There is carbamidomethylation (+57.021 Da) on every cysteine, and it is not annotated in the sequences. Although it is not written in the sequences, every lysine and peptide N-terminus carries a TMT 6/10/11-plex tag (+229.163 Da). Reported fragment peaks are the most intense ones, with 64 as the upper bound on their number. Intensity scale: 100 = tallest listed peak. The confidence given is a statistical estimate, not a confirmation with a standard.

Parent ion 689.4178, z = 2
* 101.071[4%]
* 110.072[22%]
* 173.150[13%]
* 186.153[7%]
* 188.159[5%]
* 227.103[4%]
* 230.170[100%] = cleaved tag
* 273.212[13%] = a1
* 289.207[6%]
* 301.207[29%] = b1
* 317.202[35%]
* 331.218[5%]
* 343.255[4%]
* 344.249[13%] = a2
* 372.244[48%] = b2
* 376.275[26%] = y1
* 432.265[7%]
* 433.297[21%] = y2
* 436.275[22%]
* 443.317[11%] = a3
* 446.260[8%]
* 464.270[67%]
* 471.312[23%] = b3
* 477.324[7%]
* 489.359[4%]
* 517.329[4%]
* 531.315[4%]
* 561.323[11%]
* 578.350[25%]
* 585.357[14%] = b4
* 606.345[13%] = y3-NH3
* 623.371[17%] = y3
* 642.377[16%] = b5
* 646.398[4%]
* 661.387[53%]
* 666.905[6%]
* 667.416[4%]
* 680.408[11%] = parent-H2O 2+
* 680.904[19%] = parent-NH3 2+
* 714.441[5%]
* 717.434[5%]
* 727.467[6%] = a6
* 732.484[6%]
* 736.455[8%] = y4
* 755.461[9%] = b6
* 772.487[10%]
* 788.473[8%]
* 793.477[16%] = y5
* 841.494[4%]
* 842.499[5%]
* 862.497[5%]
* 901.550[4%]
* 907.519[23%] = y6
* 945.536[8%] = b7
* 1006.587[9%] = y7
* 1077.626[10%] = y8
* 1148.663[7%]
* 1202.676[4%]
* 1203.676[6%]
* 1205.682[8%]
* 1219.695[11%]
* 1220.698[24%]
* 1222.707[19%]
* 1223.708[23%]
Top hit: AAVNGLW(kyn)GK (prob. 0.90)
Mods: oxidation to kynurenine on W7 | Chemical formula: C57[13C]8H106N14[15N]2O16 | Precursor mass error: +2.1 ppm | Intensity explained: 49% | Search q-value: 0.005

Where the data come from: The sample derives from Rattus norvegicus. Cleavage enzyme: trypsin. Recorded with HCD fragmentation (instrument: Q Exactive).